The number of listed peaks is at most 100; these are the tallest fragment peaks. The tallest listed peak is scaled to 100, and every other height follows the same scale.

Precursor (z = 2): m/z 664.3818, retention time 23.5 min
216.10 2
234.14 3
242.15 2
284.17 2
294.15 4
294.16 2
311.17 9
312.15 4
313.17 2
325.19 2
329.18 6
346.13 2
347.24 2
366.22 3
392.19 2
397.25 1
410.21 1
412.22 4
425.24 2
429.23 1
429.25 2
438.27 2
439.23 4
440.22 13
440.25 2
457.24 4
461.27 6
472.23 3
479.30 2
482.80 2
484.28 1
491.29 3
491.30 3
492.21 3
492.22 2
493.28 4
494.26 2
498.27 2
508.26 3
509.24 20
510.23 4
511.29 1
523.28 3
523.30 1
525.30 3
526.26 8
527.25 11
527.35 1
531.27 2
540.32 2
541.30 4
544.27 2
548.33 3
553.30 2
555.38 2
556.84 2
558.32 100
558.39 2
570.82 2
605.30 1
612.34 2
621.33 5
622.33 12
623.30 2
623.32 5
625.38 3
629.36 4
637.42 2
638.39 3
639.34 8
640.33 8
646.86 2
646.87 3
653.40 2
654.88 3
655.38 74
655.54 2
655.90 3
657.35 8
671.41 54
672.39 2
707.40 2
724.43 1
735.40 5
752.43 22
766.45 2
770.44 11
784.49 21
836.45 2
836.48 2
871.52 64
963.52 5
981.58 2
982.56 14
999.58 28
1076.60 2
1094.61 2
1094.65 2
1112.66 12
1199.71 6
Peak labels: 216.10 [b2]; 234.14 [y2]; 242.15 [LQ internal]; 311.17 [b3-H2O]; 312.15 [b3-NH3]; 325.19 [LPN internal]; 329.18 [b3]; 412.22 [PNLS internal]; 429.25 [a4]; 438.27 [LLPN internal]; 439.23 [b4-H2O]; 440.22 [b4-NH3]; 457.24 [b4]; 461.27 [y4]; 491.29 [y9-H2O 2+]; 526.26 [b5-H2O]; 527.25 [b5-NH3]; 541.30 [y5-NH3]; 544.27 [b5]; 548.33 [y10-NH3 2+]; 556.84 [y10 2+]; 558.32 [y5]; 629.36 [a6]; 639.34 [b6-H2O]; 640.33 [b6-NH3]; 653.40 [y6-H2O]; 655.38 [precursor-H2O 2+]; 657.35 [b6]; 671.41 [y6]; 752.43 [b7-H2O]; 770.44 [b7]; 784.49 [y7]; 871.52 [y8]; 963.52 [b9-H2O]; 981.58 [y9-H2O]; 982.56 [y9-NH3]; 999.58 [y9]; 1076.60 [b10-H2O]; 1094.61 [b10]; 1094.65 [y10-H2O]; 1112.66 [y10]; 1199.71 [y11]
Sequences that fit:
* QSLQSLLPNLSK | 99%
Mods: none; Molecular formula: C58H102N16O19; Mass error: -1.3 ppm; Taxon: Pichia kluyveri; Measured neutral mass: 1326.749 Da

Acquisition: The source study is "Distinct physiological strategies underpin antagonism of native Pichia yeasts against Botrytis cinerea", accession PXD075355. Organisms in this study: Pichia kudriavzevii and Pichia kluyveri. The study examines the physiological strategies by which native Pichia yeasts antagonise the grey mould fungus Botrytis cinerea. Proteomes of Pichia kluyveri and Pichia kudriavzevii grown in mono-culture were profiled by label-free proteomics; only one run per species is deposited here. Sample details: material: cells from culture; treatment: mono-culture. enzyme=trypsin. Spectrometer: timsTOF Pro.